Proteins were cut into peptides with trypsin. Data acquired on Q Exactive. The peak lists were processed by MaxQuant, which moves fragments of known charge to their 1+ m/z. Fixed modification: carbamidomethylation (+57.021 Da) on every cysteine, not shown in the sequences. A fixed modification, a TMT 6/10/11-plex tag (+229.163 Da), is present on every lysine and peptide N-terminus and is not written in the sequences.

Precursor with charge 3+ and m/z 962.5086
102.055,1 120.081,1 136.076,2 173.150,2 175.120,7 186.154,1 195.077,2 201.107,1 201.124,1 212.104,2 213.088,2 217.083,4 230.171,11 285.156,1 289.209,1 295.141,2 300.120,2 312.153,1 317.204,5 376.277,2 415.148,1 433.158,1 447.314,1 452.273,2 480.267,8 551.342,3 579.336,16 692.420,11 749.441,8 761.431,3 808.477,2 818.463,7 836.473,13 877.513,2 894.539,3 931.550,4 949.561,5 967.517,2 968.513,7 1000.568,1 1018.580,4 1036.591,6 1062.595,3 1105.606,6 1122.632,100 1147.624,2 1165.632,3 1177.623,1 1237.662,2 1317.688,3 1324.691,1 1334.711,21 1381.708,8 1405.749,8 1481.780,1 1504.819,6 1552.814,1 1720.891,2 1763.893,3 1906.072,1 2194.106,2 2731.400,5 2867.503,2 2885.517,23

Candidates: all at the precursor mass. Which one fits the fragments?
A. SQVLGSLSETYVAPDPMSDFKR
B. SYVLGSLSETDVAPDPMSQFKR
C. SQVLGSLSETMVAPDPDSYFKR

B.

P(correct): 0.99
Peak identities: 102.055 is Imm-E; 120.081 is Imm-F; 136.076 is Imm-Y; 175.120 is y1; 201.124 is internal SL; 213.088 is internal PD; 217.083 is internal SE; 230.171 is whole tag; 289.209 is a1; 317.204 is b1; 433.158 is internal SETD; 452.273 is a2; 480.267 is b2; 551.342 is a3; 579.336 is b3; 692.420 is b4; 749.441 is b5; 808.477 is a6; 818.463 is b6-H2O; 836.473 is b6; 877.513 is y5-NH3; 894.539 is y5; 931.550 is b7-H2O; 949.561 is b7; 1018.580 is b8-H2O; 1036.591 is b8; 1105.606 is y7-NH3; 1122.632 is y7; 1147.624 is b9-H2O; 1165.632 is b9; 1237.662 is y8; 1317.688 is y9-NH3; 1334.711 is y9; 1381.708 is b11; 1405.749 is y10; 1504.819 is y11; 1720.891 is y13; 1763.893 is b15; 2194.106 is y18; 2885.517 is prec